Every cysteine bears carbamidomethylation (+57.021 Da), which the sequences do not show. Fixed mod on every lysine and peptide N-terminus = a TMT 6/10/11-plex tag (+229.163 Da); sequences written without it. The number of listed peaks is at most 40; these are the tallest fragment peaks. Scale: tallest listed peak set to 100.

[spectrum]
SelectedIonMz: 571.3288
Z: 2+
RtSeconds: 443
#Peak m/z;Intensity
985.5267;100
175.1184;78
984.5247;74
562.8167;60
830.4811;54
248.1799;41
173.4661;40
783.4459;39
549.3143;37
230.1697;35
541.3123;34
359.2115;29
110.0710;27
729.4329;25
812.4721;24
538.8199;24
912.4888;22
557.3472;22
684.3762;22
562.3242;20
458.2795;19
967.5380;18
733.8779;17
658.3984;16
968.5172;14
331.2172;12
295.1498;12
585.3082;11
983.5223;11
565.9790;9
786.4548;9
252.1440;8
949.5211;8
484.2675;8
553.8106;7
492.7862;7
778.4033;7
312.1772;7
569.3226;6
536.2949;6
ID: EVVTATHR (prob. 99%)
Modifications: only the fixed ones | Elemental formula: C46[13C]4H85N14[15N]O15 | Precursor mass error: -2.1 ppm | From protein: Uncharacterized protein (CTHT_0054260, G0SBP0) | Residues: 186-193 | Organism: Chaetomium thermophilum | Residues the ladder does not order: none
Peak labels: 175.1184: y1; 562.8167: prec-NH3 2+; 830.4811: b6; 783.4459: y7; 230.1697: tag ion; 359.2115: b1; 110.0710: Imm-H; 729.4329: b5; 812.4721: b6-H2O; 557.3472: b3; 684.3762: y6; 562.3242: prec-H2O 2+; 458.2795: b2; 967.5380: b7; 658.3984: b4; 331.2172: a1; 295.1498: y2-NH3; 585.3082: y5; 949.5211: b7-H2O; 312.1772: y2

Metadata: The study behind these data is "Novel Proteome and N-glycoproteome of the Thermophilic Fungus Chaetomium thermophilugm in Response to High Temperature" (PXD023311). The specimen is from Thermochaetoides thermophila. Proteins were cut into peptides with trypsin. Instrument used: Q Exactive Plus. Fragmentation used: HCD.